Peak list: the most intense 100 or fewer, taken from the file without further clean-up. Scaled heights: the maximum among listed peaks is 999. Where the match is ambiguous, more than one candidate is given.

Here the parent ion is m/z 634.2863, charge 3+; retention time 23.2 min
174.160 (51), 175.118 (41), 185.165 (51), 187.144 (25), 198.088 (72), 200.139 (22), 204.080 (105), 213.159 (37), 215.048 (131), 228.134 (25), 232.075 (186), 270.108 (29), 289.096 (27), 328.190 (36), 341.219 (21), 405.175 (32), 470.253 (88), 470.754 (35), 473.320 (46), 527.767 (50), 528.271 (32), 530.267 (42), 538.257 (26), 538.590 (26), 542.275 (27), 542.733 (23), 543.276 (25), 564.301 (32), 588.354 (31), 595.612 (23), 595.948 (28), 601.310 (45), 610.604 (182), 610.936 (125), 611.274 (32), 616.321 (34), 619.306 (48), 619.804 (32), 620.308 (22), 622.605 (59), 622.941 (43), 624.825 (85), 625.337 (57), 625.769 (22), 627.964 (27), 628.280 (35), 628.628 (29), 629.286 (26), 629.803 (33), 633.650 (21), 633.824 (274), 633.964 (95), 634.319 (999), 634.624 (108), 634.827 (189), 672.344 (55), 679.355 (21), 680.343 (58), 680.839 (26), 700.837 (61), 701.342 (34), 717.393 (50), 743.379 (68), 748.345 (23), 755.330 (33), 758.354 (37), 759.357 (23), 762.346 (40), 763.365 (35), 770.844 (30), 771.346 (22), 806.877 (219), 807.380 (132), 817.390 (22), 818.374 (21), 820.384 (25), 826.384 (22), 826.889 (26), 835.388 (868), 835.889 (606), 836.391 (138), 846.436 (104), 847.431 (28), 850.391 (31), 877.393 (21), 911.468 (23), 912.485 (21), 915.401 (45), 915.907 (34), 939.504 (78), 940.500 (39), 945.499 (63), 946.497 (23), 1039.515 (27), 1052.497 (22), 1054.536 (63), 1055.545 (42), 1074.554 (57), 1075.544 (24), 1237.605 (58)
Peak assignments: y3-NH3++ at 200.139, a2 at 204.080, b2 at 232.075, int(GPD) at 270.108, b3 at 289.096, y4 at 473.320, y13+++ at 538.257, y13+++ iso1 at 538.590, y5 at 588.354, y15+++ at 610.604, y15+++ iso1 at 610.936, y15+++ iso2 at 611.274, y10++ at 619.306, y10++ iso1 at 619.804, y10++ iso2 at 620.308, parent-H2O+++ at 628.280, y11++ at 700.837, y11++ iso1 at 701.342, y6 at 717.393, y12++ at 758.354, y13++ at 806.877, y13++ iso1 at 807.380, y14-H2O++ at 826.384, y14-NH3++ at 826.889, y14++ at 835.388, y14++ iso1 at 835.889, y14++ iso2 at 836.391, y7 at 846.436, y15++ at 915.401, y15++ iso1 at 915.907, y8 at 945.499, y8 iso1 at 946.497, y9 at 1074.554, y10 at 1237.605
Peptide call: AC[Carbamidomethyl]GPDYYEVEEDGIRK
ID confidence: very strong, 99%
Other contenders: none close
Elemental formula: C81H121N21O30S; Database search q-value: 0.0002; Source protein: Epidermal growth factor receptor (Egfr, Q01279); Precursor neutral mass: 1899.837 Da

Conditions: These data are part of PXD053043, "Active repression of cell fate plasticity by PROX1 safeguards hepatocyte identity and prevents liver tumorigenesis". Source species: Mus musculus. Sample details: strain: C57BL/6N; extract: nuclear lysate immunoprecipitation. The protease here was trypsin. Acquisition: HCD on Orbitrap Exploris 480.